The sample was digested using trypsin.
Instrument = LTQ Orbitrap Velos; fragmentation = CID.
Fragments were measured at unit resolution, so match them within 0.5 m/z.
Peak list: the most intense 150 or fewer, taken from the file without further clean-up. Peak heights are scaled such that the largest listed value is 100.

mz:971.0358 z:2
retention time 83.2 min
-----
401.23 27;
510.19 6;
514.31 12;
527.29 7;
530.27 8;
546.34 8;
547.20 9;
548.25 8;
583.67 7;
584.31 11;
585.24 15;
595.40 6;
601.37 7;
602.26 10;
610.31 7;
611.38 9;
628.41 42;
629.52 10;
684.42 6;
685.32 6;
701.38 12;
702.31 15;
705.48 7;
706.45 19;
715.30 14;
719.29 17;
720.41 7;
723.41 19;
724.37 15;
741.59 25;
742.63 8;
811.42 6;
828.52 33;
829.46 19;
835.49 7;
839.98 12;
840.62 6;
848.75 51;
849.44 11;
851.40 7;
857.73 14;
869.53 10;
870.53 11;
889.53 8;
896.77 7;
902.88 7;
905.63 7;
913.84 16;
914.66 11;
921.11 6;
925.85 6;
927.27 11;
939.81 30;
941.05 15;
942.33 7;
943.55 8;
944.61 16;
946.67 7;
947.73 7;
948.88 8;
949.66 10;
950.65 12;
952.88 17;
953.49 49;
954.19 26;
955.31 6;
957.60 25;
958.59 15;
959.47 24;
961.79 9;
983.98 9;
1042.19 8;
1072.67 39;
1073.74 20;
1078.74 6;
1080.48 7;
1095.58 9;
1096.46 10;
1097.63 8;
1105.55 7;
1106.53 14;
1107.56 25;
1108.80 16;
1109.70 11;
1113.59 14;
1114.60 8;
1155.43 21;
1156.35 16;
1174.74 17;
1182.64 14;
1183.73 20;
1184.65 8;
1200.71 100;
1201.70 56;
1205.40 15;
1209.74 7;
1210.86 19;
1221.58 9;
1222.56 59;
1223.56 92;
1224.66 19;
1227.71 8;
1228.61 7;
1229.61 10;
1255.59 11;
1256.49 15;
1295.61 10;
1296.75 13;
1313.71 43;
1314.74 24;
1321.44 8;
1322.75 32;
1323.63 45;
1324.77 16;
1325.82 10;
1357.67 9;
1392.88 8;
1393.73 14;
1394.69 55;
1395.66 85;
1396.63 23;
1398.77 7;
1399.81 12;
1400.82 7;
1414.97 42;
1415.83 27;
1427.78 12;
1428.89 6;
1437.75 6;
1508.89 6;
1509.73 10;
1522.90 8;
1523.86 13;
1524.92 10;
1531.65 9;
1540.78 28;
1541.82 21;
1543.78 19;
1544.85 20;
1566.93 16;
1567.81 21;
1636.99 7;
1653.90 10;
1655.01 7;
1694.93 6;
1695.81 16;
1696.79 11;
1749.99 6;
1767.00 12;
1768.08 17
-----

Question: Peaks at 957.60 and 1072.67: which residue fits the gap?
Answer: With a residue mass of 115.03, aspartate (D) matches the gap of 115.07.

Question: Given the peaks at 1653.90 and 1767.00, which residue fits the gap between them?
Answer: Measured gap 113.10 versus residue mass 113.08: a match to leucine or isoleucine (L/I).

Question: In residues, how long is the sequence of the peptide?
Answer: Its length is 17 residues.

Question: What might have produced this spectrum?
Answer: NLGLETIQDESLNIIIR (very strong, 99%)

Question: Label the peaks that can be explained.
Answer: 401.23 y3+ +IIR; 514.31 y4+ +I; 828.52 y7+ +SLN; 957.60 y8+ +E; 1072.67 y9+ +D; 1200.71 y10+ +Q; 1414.97 y12+ +TI; 1543.78 y13+ +E; 857.73 y15++ +GL; 527.29 b5+; 869.53 b8+ +TIQ; 1113.59 b10+ +DE; 1427.78 b13+ +SLN; 1540.78 b14+ +I; 1653.90 b15+ +I; 1767.00 b16+ +I; 848.75 y15-H2O++; 510.19 b5-NH3+; 723.41 b7-H2O+; 851.40 b8-H2O+; 1095.58 b10-H2O+; 1522.90 b14-H2O+; 1523.86 b14-NH3+; 1636.99 b15-NH3+; 1749.99 b16-NH3+; 611.38 b6-NH3+ or y5-NH3+; 628.41 b6+ or y5+; 741.59 y6+ or b7+; 1182.64 b11-H2O+ or y10-H2O+; 1183.73 y10-NH3+ or b11-NH3+; 1296.75 b12-NH3+ or y11-NH3+; 1313.71 y11+ or b12+; 829.46 y7+ 13C; 958.59 y8+ 13C; 1073.74 y9+ 13C; 1114.60 b10+ 13C; 1201.70 y10+ 13C; 1415.83 y12+ 13C; 1428.89 b13+ 13C; 1524.92 b14-NH3+ 13C; 1541.82 b14+ 13C; 1544.85 y13+ 13C; 1655.01 b15+ 13C; 1768.08 b16+ 13C

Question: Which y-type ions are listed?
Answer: y3, y4, y7, y8, y9, y10, y12, y13 and y15.

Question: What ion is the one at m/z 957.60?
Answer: The signal at m/z 957.60 is annotated y8+: the last 8 residues (ESLNIIIR), charge 1+.

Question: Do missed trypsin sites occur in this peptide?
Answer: It has none.

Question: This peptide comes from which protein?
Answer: Cytosol non-specific dipeptidase (pepD, Q189Q4), residues 43 to 59.